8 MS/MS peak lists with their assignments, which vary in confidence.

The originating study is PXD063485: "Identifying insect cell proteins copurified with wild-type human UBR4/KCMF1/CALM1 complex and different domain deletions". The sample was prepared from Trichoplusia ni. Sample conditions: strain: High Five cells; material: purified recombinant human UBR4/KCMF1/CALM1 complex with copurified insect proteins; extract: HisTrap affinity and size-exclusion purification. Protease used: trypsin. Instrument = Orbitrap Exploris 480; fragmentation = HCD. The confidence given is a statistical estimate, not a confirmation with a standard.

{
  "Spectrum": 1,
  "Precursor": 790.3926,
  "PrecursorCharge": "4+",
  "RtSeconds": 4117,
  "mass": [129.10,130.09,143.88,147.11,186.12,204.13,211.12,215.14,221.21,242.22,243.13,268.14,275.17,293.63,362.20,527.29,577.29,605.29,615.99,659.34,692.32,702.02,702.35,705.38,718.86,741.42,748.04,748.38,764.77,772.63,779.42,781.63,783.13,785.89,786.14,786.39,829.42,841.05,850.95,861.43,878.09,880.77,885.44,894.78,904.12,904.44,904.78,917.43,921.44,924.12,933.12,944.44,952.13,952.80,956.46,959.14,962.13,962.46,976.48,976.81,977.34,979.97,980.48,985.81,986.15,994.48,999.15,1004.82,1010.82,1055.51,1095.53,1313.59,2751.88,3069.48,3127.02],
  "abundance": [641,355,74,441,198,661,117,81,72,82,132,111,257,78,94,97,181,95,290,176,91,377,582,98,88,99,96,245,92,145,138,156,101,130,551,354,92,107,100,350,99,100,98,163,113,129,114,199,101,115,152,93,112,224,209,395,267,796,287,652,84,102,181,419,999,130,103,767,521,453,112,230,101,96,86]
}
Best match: [Carbamidomethyl]-ARIELENGDEEERFAAVVRPQDGASSAGK
Conf.: 0.25
Not ruled out: ARIE[Carbamidomethyl]LENGDEEERFAAVVRPQDGASSAGK, 0.05
Neutral mass: 3157.541 Da
Matched peaks under the best match:
129.10  y1-H2O
130.09  y1-NH3
147.11  y1
186.12  y2-H2O
204.13  y2
215.14  int IE-CO
243.13  int IE
268.14  b2-NH3
275.17  y3
362.20  y4
527.29  b4
577.29  y7
615.99  y18³⁺
692.32  y8
702.02  y20³⁺
702.35  y20³⁺ iso1
748.04  b19³⁺
748.38  b19³⁺ iso1
785.89  p-H2O⁴⁺
786.14  p-NH3⁴⁺
786.39  p-NH3⁴⁺ iso1
861.43  b22³⁺
878.09  y25³⁺
904.12  b24³⁺
917.43  y10
933.12  b25³⁺
944.44  b16²⁺
962.13  b26³⁺
962.46  b26³⁺ iso1
985.81  b27³⁺
986.15  b27³⁺ iso1
1004.82  b28³⁺
1010.82  y28³⁺
1055.51  b9
1313.59  b11

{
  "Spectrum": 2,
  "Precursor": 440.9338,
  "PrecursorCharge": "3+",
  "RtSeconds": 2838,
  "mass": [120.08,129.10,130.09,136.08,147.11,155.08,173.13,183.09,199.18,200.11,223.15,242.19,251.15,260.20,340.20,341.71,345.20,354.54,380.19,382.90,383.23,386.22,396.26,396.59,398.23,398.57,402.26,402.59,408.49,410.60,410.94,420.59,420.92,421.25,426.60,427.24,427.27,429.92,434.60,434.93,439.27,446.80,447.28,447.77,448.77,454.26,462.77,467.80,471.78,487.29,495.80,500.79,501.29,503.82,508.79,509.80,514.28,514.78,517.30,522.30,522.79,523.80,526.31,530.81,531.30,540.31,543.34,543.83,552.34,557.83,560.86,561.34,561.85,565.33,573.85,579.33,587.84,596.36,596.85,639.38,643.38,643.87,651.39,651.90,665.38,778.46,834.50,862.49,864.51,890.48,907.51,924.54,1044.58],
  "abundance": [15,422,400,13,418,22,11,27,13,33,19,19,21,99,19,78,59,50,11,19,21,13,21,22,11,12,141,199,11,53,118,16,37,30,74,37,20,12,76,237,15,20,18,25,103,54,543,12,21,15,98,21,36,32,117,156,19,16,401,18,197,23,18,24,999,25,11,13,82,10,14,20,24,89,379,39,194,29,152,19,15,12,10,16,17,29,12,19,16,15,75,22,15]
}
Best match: [Carbamyl]-RINVRIEHIK
Conf.: 0.85
Mods: carbamylation on the N-terminus
Intensity explained: 56%
Neutral mass: 1319.780 Da
Matched peaks:
129.10  y1-H2O
130.09  y1-NH3
147.11  y1
200.11  b1
223.15  int HI-CO
242.19  y2-H2O
251.15  int HI
260.20  y2
341.71  b5²⁺
380.19  int IEH
427.24  b3
434.93  p-H2O³⁺
439.27  y7-NH3²⁺
454.26  b7-NH3²⁺
462.77  b7²⁺
522.30  b8-H2O²⁺
522.79  b8-NH3²⁺
526.31  b4
531.30  b8²⁺
561.34  y9²⁺
561.85  y9²⁺ iso1
579.33  b9-NH3²⁺
587.84  b9²⁺
639.38  y5
665.38  b5-NH3
778.46  b6-NH3
907.51  b7-NH3
924.54  b7
1044.58  b8-NH3

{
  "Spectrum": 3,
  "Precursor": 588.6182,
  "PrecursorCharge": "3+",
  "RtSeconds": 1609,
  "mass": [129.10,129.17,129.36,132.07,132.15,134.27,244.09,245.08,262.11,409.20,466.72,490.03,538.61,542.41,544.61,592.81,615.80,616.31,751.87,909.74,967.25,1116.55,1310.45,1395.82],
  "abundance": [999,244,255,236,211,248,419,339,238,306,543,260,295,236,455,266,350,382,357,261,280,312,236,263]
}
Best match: HH[Carbamidomethyl]TRIDDIANSGKQD
Conf.: 0.15
Not ruled out: H[Carbamidomethyl]HTRIDDIANSGKQD, 0.10; [Carbamidomethyl]-HHTRIDDIANSGKQD, 0.10
Neutral mass: 1762.833 Da
Matched peaks under the best match:
244.09  y2-H2O
245.08  y2-NH3
262.11  y2
409.20  b6²⁺
466.72  b7²⁺
615.80  b10²⁺
616.31  b10²⁺ iso1
751.87  b13²⁺
1116.55  b9

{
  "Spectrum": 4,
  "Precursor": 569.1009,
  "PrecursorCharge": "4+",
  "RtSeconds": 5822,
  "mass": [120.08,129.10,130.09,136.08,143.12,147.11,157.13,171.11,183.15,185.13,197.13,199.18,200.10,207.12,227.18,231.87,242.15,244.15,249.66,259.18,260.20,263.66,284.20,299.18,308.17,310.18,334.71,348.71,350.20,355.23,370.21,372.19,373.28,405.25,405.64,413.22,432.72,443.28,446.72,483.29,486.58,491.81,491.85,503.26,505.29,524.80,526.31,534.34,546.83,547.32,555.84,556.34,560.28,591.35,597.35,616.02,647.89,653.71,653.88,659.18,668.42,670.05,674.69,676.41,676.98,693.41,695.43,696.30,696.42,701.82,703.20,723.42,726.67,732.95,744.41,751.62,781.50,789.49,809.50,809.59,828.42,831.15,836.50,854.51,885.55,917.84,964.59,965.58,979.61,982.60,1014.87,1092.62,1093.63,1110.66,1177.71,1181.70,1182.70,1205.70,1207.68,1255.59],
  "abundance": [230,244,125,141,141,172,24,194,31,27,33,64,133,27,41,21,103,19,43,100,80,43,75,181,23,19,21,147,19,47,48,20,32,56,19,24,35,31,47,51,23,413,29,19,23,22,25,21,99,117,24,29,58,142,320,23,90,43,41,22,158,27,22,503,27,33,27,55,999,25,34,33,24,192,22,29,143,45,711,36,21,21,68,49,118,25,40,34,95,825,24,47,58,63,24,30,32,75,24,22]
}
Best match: [Carbamidomethyl]-AQRLAVLLGLAQPPTRASLLK
Conf.: 0.45
Neutral mass: 2272.374 Da
Matched peaks:
129.10  y1-H2O
130.09  y1-NH3
143.12  int AV-CO
147.11  y1
157.13  int LA-CO
171.11  int AV
185.13  int LA
199.18  int LL-CO
200.10  int AQ
207.12  b3²⁺
227.18  int LL
242.15  int GLA
260.20  y2
263.66  b4²⁺
284.20  int LAV
299.18  b5²⁺
348.71  b6²⁺
355.23  int LGLA
370.21  int GLAQ
373.28  y3
405.25  b7²⁺
413.22  b3
443.28  y8²⁺
483.29  y9-NH3²⁺
491.81  y9²⁺
526.31  b4
546.83  y10-H2O²⁺
547.32  y10-NH3²⁺
555.84  y10²⁺
556.34  y10²⁺ iso1
591.35  y11²⁺
597.35  b5
647.89  y12²⁺
668.42  a6
676.41  y13²⁺
696.42  b6
732.95  y14²⁺
781.50  a7
789.49  y15²⁺
809.50  b7
885.55  y8
964.59  y9-H2O
965.58  y9-NH3
979.61  b9
982.60  y9
1093.63  y10-NH3
1110.66  y10
1181.70  y11
1182.70  y11 iso1

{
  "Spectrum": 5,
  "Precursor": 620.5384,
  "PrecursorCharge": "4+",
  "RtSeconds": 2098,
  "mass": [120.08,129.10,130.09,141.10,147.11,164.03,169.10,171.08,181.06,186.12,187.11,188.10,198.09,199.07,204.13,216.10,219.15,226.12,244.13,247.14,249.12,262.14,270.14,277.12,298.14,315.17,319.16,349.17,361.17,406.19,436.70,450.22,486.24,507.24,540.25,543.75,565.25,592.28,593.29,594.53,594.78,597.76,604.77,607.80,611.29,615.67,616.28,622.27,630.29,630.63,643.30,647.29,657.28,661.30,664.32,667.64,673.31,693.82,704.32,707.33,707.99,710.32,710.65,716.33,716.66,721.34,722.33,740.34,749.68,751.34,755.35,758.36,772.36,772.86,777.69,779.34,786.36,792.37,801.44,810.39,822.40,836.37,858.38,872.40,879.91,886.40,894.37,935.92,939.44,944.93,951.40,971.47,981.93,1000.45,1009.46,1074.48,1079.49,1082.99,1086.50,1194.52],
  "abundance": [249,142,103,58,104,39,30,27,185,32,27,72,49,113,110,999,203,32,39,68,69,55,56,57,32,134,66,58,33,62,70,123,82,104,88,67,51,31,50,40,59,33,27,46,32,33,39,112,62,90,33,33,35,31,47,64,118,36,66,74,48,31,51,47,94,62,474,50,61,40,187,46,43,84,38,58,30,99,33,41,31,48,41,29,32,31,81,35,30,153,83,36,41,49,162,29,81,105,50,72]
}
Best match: SQVFESTRHNVDK[Carbamidomethyl]DDVDTSDK
Conf.: 0.25
Not ruled out: SQVFESTRHNVDKDDVD[Carbamidomethyl]TSDK, 0.20; SQVFESTRHNVDKDD[Carbamidomethyl]VDTSDK, 0.10; SQVFESTRHNVDKD[Carbamidomethyl]DVDTSDK, 0.10
Neutral mass: 2478.124 Da
Matched peaks under the best match:
120.08  imm F
129.10  y1-H2O
130.09  y1-NH3
147.11  y1
188.10  a2
198.09  b2-H2O
199.07  b2-NH3
216.10  b2
219.15  int VF-CO
244.13  y2-H2O
247.14  int VF
249.12  int FE-CO
262.14  y2
277.12  int FE
298.14  b3-NH3
315.17  b3
349.17  y3
450.22  y4
540.25  y9²⁺
565.25  y5
597.76  y10²⁺
616.28  p-NH3⁴⁺
630.29  y16³⁺
630.63  y16³⁺ iso1
647.29  y11²⁺
664.32  y6
673.31  y17³⁺
704.32  y12²⁺
722.33  y18³⁺
755.35  y19³⁺
894.37  y8
935.92  y16-H2O²⁺
944.93  y16²⁺
1000.45  y17-H2O²⁺
1009.46  y17²⁺
1074.48  y18-NH3²⁺
1079.49  y9
1082.99  y18²⁺
1194.52  y10

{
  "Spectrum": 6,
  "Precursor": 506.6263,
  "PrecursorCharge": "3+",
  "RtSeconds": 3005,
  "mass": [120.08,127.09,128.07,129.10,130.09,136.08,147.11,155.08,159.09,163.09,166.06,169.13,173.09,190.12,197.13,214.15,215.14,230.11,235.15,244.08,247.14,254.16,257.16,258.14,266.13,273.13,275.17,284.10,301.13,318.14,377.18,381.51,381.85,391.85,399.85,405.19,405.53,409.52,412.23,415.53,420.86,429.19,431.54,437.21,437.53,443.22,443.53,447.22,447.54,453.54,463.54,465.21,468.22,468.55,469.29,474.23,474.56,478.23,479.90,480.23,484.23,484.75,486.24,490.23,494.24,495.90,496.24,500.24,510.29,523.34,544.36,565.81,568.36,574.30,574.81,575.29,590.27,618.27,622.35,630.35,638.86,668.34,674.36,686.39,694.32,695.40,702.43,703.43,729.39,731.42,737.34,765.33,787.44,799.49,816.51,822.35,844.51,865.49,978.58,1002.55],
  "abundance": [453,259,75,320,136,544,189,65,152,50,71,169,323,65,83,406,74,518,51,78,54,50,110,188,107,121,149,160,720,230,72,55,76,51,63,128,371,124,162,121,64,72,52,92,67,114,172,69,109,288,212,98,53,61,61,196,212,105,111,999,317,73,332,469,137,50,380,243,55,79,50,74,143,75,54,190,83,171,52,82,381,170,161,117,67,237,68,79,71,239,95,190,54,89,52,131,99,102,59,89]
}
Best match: [Carbamidomethyl]-AIARVYIVYHQK
Conf.: 0.85
Mods: carbamidomethylation on the N-terminus
Intensity explained: 26%
Neutral mass: 1516.857 Da
Matched peaks:
129.10  y1-H2O
130.09  y1-NH3
136.08  imm Y
147.11  y1
214.15  a2
235.15  b4²⁺
257.16  y2-H2O
258.14  y2-NH3
275.17  y2
412.23  y3
429.19  int YHQ
469.29  b4
568.36  b5
575.29  y4
622.35  b10²⁺
630.35  y10-NH3²⁺
638.86  y10²⁺
674.36  y5
695.40  y11²⁺
703.43  a6
731.42  b6
787.44  y6
816.51  a7
844.51  b7

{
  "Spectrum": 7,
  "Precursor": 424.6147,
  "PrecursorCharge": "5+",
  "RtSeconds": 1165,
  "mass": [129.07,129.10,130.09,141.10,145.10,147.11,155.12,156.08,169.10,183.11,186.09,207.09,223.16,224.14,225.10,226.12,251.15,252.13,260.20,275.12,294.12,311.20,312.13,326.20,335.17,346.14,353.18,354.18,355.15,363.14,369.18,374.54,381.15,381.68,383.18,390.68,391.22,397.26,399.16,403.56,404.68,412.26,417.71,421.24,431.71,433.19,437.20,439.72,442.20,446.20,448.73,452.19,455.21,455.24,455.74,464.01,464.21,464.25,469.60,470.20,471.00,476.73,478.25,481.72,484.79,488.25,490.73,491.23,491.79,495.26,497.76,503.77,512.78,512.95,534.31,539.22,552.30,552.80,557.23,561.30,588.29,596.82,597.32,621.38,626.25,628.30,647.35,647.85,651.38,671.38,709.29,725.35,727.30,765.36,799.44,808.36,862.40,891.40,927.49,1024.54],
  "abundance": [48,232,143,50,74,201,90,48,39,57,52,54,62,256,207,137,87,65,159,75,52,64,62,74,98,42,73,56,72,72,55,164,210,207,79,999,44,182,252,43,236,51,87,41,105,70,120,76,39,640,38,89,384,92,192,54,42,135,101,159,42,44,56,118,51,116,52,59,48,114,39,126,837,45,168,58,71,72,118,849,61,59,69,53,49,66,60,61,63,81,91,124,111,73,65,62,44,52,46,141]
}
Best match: unidentified
Neutral mass: 2118.037 Da

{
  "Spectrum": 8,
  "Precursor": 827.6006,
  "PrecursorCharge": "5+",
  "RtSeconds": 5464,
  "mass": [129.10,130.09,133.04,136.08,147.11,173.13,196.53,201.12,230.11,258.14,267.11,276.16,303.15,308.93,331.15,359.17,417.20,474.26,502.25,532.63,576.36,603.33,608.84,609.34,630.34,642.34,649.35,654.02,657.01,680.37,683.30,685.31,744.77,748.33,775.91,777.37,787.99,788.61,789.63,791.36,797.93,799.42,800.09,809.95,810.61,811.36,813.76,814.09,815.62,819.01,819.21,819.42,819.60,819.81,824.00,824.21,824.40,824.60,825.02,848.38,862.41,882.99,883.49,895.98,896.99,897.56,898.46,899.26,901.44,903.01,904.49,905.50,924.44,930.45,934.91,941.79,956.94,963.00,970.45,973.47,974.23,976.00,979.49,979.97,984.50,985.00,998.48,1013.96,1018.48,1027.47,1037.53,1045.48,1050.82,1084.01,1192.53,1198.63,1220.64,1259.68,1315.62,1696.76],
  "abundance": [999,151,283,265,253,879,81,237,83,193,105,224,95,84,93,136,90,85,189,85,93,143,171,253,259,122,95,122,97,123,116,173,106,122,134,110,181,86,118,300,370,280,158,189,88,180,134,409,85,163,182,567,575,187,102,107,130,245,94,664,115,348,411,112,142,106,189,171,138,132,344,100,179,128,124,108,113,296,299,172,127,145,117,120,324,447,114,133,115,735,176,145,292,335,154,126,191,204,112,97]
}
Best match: SLTDEHQLLYDEHNPFNIC[Carbamidomethyl]GISYKPIYRGK[Carbamyl]PEEK
Conf.: 0.85
Mods: carbamidomethylation on C19 and carbamylation on K30
Intensity explained: 48%
Neutral mass: 4132.967 Da
Matched peaks:
129.10  y1-H2O
130.09  y1-NH3
133.04  imm C(cam)
136.08  imm Y
147.11  y1
173.13  a2
201.12  b2
258.14  y2-H2O
276.16  y2
331.15  int IC[Carbamidomethyl]G
359.17  int NPF
417.20  b4
502.25  y4
603.33  y15³⁺
630.34  y10²⁺
683.30  b6
685.31  b17³⁺
775.91  y12²⁺
791.36  b13²⁺
811.36  b7
813.76  y20³⁺
824.00  p-H2O⁵⁺
848.38  b14²⁺
895.98  y15-NH3²⁺
904.49  y15²⁺
924.44  b8
970.45  b16²⁺
976.00  y16-NH3²⁺
984.50  y16²⁺
985.00  y16²⁺ iso1
1027.47  b17²⁺
1037.53  b9
1084.01  b18²⁺
1192.53  b20²⁺
1259.68  y10
1315.62  b11